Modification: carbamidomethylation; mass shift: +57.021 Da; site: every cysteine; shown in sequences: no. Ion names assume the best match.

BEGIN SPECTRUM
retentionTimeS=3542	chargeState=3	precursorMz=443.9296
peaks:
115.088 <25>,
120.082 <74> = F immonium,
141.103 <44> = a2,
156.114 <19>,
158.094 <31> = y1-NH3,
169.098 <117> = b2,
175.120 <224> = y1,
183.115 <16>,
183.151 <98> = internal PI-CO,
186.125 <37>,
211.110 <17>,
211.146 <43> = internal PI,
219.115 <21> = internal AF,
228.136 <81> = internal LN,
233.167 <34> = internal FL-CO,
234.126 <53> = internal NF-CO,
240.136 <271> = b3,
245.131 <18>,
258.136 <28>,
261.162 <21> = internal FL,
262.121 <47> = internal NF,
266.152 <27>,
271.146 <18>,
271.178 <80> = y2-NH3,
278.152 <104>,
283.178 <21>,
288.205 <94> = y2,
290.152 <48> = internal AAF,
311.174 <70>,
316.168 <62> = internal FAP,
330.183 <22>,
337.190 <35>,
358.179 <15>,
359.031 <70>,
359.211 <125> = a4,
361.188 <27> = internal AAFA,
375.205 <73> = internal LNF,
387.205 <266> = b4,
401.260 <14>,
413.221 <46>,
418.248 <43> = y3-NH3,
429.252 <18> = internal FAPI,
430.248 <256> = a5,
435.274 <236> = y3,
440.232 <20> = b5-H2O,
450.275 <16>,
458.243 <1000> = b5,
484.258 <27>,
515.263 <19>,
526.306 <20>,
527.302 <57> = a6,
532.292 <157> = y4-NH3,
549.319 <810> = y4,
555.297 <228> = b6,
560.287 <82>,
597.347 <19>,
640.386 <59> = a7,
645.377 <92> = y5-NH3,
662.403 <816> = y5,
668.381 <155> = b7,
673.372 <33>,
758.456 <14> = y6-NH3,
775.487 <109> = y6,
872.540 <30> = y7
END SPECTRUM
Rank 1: PAAFAPILNFLR, probability 0.99
Molecular formula: C65H100N16O14 | Precursor error: +4.9 ppm | Intensity explained: 88% | Backbone bonds with an ion: 10 of 11 | Source protein: BTB/POZ domain-containing protein KCTD3 (KCTD3, Q9Y597) | Location: 68-79 | Observed mass: 1328.767 Da

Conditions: Taxonomy: Homo sapiens. Spectra were acquired by HCD fragmentation.